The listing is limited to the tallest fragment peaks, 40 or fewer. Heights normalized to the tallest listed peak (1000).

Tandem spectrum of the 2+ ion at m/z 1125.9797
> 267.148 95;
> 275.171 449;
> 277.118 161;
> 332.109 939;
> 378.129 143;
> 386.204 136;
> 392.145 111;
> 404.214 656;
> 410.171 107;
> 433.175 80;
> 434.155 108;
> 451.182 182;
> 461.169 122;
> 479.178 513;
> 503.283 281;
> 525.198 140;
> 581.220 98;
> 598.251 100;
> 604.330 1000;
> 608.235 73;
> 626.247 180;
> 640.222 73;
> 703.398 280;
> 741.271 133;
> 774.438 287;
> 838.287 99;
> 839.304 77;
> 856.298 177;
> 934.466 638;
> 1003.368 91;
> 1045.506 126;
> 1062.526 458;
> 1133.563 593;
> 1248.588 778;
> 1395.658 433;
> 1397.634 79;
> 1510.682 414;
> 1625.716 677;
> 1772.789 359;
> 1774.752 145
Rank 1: SDEFFDDFDAQC[+57.0215]AVTVEGAK (prob. 99%)
Molecular formula: C97H139N23O37S
Calculated monoisotopic mass: 2249.9423 Da
Error: +1.1 ppm
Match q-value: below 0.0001
Protein's organism: Myxococcus xanthus
Neutral mass: 2249.945 Da
Order not fixed by the main ion series: S1-E3, G18-K20
Interpreted peaks: {"275.171": "y3", "277.118": "int EF", "332.109": "b3", "378.129": "int FDD", "386.204": "y4-H2O", "392.145": "int DEF", "404.214": "y4", "410.171": "int FFD", "451.182": "a4", "461.169": "b4-H2O", "479.178": "b4", "503.283": "y5", "525.198": "int FFDD", "598.251": "a5", "604.330": "y6", "608.235": "b5-H2O", "626.247": "b5", "703.398": "y7", "741.271": "b6", "774.438": "y8", "838.287": "b7-H2O", "856.298": "b7", "934.466": "y9", "1003.368": "b8", "1045.506": "y10-NH3", "1062.526": "y10", "1133.563": "y11", "1248.588": "y12", "1395.658": "y13", "1510.682": "y14", "1625.716": "y15", "1772.789": "y16"}

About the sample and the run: Derived from Myxococcus xanthus DK 1622. Sample details: strain: DK1622 background; material: cells. Enzymatic digestion was performed using trypsin. Which instrument and fragmentation? Orbitrap Exploris 480 and HCD.